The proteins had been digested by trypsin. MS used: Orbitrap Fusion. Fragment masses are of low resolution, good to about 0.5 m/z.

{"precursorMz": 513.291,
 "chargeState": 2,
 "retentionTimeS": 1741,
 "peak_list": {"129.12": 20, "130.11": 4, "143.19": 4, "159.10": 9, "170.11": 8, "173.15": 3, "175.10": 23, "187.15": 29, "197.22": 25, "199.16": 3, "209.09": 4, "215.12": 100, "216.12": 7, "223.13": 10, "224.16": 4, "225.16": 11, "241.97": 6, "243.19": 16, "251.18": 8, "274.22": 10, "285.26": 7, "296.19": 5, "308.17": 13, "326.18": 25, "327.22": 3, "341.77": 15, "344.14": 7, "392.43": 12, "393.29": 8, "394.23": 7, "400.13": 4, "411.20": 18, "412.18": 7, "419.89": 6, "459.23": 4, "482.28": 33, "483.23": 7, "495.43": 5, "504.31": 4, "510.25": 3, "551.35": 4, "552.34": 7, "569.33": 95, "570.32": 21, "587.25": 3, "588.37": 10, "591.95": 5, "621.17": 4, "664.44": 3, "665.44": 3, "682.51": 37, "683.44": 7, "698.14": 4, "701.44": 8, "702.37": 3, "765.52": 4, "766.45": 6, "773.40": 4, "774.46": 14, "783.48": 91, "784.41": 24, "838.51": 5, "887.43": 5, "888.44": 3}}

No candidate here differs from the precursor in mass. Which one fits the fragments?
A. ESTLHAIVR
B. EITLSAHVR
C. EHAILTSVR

Final answer: B, EITLSAHVR.

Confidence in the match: very high, 99%
Interpreted peaks: a2 215.12, y5 569.33, y7 783.48, y6 682.51, y4 482.28, b3-H2O 326.18, y7 isotope 784.41, y1 175.10, y5 isotope 570.32, y3 411.20, b2 243.19, y6^2+ 341.77, y7^2+ 392.43, b2-H2O 225.16, y2 274.22, y5-NH3 552.34, y6 isotope 683.44, b3 344.14, y5^2+ 285.26, y4 isotope 483.23, y7-NH3 766.45, y7-H2O 765.52, y5-H2O 551.35, precursor-H2O^2+ 504.31, y6-NH3 665.44, y6-H2O 664.44